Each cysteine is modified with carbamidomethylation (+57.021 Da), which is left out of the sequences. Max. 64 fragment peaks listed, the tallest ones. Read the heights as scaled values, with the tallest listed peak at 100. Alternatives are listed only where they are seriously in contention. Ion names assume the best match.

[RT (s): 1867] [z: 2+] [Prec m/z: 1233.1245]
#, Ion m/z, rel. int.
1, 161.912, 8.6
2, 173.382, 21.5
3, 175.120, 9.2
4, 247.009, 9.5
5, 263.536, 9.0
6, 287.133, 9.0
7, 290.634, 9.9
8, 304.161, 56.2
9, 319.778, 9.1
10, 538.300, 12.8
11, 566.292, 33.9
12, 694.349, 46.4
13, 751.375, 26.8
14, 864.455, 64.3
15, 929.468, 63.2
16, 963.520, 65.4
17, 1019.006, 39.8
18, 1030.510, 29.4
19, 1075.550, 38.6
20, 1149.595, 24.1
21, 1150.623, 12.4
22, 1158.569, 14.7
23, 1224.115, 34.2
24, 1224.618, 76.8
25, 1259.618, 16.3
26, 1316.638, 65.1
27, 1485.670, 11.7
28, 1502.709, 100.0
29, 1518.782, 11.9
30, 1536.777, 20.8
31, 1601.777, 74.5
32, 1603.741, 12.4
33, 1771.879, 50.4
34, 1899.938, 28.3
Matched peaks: 175.120 = y1 +R, 304.161 = y2 +E, 929.468 = y8, 1030.510 = y9 +T, 1158.569 = y10 +Q, 1259.618 = y11 +T, 1316.638 = y12 +G, 1502.709 = y13 +W, 1601.777 = y14 +V, 1771.879 = y16 +GI, 1899.938 = y17 +Q, 1019.006 = y18 2+ +H, 1075.550 = y19 2+ +L, 566.292 = b5, 694.349 = b6 +Q, 751.375 = b7 +G, 864.455 = b8 +I, 963.520 = b9 +V, 1149.595 = b10 +W, 1536.777 = b14, 287.133 = y2-NH3, 1518.782 = b14-H2O, 538.300 = a5, 1224.115 = p-H2O 2+, 1224.618 = p-NH3 2+
Best match: VTDLHQGIVWGTQTPQTAIDER
Est. probability: 0.99
Alternatives: none
Formula: C107H169N31O36
Precursor mass error: -0.1 ppm
Intensity explained: 91%
Bond coverage: 14 of 21
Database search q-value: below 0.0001
Source protein: NAD dependent epimerase/dehydratase family protein (FEAC_10160, A0A0D8FYD1)
Precursor neutral mass: 2464.234 Da
Residues the ladder does not order: V1-D3, P15-D20

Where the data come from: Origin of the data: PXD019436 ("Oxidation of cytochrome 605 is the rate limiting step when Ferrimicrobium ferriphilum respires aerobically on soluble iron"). This one is from Ferrimicrobium acidiphilum DSM 19497. The sample: strain: DSM 19497; material: cells. Protein cleavage by trypsin. Acquisition: HCD on Orbitrap Fusion.